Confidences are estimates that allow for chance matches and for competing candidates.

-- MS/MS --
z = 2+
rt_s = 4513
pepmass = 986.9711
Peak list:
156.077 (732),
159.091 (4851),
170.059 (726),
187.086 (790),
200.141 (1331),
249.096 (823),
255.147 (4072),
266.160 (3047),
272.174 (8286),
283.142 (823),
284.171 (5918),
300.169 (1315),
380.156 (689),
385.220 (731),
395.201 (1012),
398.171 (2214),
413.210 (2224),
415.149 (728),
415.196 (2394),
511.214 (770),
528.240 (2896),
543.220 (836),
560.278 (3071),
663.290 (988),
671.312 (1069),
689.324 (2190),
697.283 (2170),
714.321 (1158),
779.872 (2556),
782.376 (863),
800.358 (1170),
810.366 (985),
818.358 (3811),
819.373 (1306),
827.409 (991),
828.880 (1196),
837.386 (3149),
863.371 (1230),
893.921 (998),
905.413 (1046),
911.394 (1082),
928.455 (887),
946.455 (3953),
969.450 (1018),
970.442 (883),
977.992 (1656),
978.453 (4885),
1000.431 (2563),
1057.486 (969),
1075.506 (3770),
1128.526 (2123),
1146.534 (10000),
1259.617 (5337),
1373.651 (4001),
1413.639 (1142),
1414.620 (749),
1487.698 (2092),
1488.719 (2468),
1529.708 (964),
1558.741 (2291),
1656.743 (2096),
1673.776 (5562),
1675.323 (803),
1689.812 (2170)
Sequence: WLDANNLAEKEEFEHK
Estimated confidence: confident, 99%
Modifications: none | Calculated monoisotopic mass: 1971.9327 Da | Precursor mass error: -2.5 ppm | Intensity explained: 74%
Marked peaks: 159.091 imm. W; 266.160 y2-H2O; 272.174 a2; 284.171 y2; 300.169 b2; 395.201 y3-H2O; 413.210 y3; 415.196 b3; 560.278 y4; 671.312 y5-H2O; 689.324 y5; 697.283 b6-NH3; 714.321 b6; 779.872 y13²⁺; 800.358 y6-H2O; 810.366 b7-NH3; 818.358 y6; 827.409 b7; 828.880 y14-NH3²⁺; 837.386 y14²⁺; 893.921 y15²⁺; 905.413 b15-NH3²⁺; 928.455 y7-H2O; 946.455 y7; 978.453 precursor-NH3²⁺; 1057.486 y8-H2O; 1075.506 y8; 1128.526 y9-H2O; 1146.534 y9; 1259.617 y10; 1373.651 y11; 1413.639 b12; 1487.698 y12; 1558.741 y13; 1656.743 y14-NH3; 1673.776 y14

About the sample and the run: This one is from Mytilus edulis. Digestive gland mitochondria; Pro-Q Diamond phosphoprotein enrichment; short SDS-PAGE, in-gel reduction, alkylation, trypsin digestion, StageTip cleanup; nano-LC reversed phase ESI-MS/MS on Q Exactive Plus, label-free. Conditions of this sample: material: digestive gland mitochondria; extract: phosphoprotein enrichment; treatment: hypoxia-reoxygenation (10 min anoxia, 15 min reoxygenation). Proteins were proteolysed with trypsin.